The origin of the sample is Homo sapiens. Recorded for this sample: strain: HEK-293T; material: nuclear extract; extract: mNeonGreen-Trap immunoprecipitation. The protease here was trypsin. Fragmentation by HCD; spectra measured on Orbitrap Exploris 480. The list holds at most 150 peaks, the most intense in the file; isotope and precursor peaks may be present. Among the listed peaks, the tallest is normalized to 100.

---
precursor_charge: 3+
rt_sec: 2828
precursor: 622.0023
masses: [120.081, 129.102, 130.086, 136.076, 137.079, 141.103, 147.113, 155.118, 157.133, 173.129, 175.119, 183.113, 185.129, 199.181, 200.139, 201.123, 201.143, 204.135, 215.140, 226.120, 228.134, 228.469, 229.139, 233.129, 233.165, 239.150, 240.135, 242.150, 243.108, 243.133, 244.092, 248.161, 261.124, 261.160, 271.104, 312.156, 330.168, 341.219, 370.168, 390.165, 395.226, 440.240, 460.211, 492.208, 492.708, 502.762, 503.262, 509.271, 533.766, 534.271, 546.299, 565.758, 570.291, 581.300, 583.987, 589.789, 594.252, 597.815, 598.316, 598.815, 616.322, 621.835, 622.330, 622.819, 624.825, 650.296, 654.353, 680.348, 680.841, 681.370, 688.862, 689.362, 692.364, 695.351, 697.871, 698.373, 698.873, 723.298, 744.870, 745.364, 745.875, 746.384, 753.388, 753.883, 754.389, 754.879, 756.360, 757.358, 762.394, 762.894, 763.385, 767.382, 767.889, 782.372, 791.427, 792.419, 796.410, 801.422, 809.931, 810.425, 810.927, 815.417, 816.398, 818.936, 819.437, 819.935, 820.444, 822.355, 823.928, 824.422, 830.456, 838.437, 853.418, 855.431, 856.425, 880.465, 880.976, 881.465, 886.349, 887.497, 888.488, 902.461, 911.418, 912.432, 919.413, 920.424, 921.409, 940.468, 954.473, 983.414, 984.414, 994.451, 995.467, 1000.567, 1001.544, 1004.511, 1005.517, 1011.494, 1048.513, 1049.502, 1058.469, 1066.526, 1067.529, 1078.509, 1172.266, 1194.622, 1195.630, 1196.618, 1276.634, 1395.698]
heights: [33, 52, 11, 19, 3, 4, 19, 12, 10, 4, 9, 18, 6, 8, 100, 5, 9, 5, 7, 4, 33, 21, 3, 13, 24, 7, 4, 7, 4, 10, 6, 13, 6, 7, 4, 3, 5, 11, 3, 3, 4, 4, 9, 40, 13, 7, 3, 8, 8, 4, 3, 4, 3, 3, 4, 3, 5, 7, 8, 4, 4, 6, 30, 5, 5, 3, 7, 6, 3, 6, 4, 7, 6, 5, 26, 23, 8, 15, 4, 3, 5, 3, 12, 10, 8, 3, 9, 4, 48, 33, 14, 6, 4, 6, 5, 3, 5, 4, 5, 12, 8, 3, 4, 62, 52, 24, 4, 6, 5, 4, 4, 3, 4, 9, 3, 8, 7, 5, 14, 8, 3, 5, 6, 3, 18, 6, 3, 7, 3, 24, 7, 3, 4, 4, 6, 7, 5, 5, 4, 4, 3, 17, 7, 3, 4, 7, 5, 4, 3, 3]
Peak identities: {"200.139": "a2+", "818.936": "y14++", "819.437": "y14++ M+1", "129.102": "y1-H2O+", "762.394": "y13++", "492.208": "internal TENF", "120.081": "imm(F)", "228.134": "b2+", "762.894": "y13++ M+1", "697.871": "y12++", "819.935": "y14++ M+2", "698.373": "y12++ M+1", "147.113": "y1+", "183.113": "internal SL-H2O", "1066.526": "y9+", "248.161": "y2+", "810.425": "y14-NH3++", "753.388": "y13-H2O++", "341.219": "b3+", "130.086": "y1-NH3+", "753.883": "y13-H2O++ M+1", "243.133": "internal LE", "201.143": "a2+ M+1", "754.389": "y13-H2O++ M+2", "698.873": "y12++ M+2", "509.271": "y4+", "533.766": "y9++", "810.927": "y14-NH3++ M+1", "598.316": "y10++ M+1", "1067.529": "y9+ M+1", "1194.622": "y10+", "689.362": "y12-NH3++", "597.815": "y10++", "654.353": "y11++", "215.140": "internal LE-CO", "244.092": "internal EN", "201.123": "internal SL", "809.931": "y14-H2O++", "330.168": "internal LES", "1195.630": "y10+ M+1", "688.862": "y12-H2O++", "583.987": "y15+++", "1049.502": "y9-NH3+", "1048.513": "y9-H2O+", "534.271": "y9++ M+1", "820.444": "y14++ M+3", "395.226": "y3+", "173.129": "internal SL-CO", "598.815": "y10++ M+2", "616.322": "prec-NH3+++", "312.156": "internal LES-H2O", "229.139": "b2+ M+1"}
Candidate sequences:
  NLLESLKGNRTENFTK (confidence 0.99)
Modified residues: none
Mass error: +0.0 ppm
Cleavages seen: 11 of 15
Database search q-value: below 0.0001
Taxon: Homo sapiens